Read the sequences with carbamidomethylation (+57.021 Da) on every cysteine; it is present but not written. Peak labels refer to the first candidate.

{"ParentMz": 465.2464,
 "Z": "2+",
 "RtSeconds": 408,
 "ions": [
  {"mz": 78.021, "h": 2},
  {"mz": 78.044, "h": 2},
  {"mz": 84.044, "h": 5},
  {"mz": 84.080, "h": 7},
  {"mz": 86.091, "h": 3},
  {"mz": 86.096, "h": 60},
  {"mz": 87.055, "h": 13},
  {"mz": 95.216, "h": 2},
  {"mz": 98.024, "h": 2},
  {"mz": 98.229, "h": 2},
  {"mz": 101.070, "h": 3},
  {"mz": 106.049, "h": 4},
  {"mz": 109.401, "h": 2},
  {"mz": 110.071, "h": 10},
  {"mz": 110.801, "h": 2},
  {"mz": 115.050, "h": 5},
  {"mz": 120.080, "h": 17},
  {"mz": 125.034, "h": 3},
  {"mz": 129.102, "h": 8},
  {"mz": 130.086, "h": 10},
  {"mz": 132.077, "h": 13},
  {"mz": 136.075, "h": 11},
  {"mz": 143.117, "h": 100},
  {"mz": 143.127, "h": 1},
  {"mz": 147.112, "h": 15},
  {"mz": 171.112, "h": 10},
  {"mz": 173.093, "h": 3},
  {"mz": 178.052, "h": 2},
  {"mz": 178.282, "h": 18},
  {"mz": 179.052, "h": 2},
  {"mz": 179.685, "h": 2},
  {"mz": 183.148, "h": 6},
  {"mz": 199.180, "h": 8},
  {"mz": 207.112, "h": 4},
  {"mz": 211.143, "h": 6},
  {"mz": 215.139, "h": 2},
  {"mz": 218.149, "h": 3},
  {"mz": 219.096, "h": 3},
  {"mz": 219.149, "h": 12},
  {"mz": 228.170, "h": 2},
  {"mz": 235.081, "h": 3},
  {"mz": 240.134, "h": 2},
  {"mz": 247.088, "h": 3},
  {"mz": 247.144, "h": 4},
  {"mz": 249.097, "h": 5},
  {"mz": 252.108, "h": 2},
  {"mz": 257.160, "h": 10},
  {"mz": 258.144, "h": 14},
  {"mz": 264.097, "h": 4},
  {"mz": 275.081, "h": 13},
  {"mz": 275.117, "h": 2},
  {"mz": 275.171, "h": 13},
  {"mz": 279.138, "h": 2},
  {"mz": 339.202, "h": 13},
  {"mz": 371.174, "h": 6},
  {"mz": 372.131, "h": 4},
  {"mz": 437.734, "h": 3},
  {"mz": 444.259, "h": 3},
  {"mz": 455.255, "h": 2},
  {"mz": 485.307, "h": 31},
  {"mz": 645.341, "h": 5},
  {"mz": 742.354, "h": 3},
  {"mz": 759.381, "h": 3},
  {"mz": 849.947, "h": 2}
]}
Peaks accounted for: 147.11 y1 | 275.17 y2 | 485.31 y4 | 645.34 y5 | 759.38 y6 | 171.11 b2 | 129.10 y1-H2O | 130.09 y1-NH3 | 258.14 y2-NH3 | 742.35 y6-NH3 | 143.12 a2 | 257.16 a3 | 183.15 int(PI-CO) | 211.14 int(PI) | 247.09 int(NC-CO) | 275.08 int(NC) | 339.20 int(PIQ) | 371.17 int(CPI) | 372.13 int(NCP) | 84.04 imm(Q-NH3) | 84.08 imm(K-NH3) | 86.10 imm(L/I) | 87.06 imm(N) | 101.07 imm(Q)
Suggested sequence: GINCPIQK
Probability correct: 98%
PTMs: only the fixed ones
Error: -1.9 ppm
Matched intensity: 67%
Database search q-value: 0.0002
Protein match: NPC intracellular cholesterol transporter 2 (NPC2, P61916)
Protein positions: 96-103
Taxon: Homo sapiens
Measured neutral mass: 928.478 Da
Termini: one end was not made by the enzyme

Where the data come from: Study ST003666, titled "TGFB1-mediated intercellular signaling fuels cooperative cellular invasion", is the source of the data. Source organism: Homo sapiens. The study asks how leader and follower cell subpopulations, isolated from a collectively invading cancer cell population by image-guided selection (SaGA), communicate during cooperative invasion. Conditioned media from the two subpopulations were compared by label-free proteomics to define differences in their secreted proteins. Sample details: material: conditioned medium; strain: leader subpopulation. Protein digestion was performed with trypsin. Setup: Thermo Orbitrap Fusion Lumos Tribrid, HCD.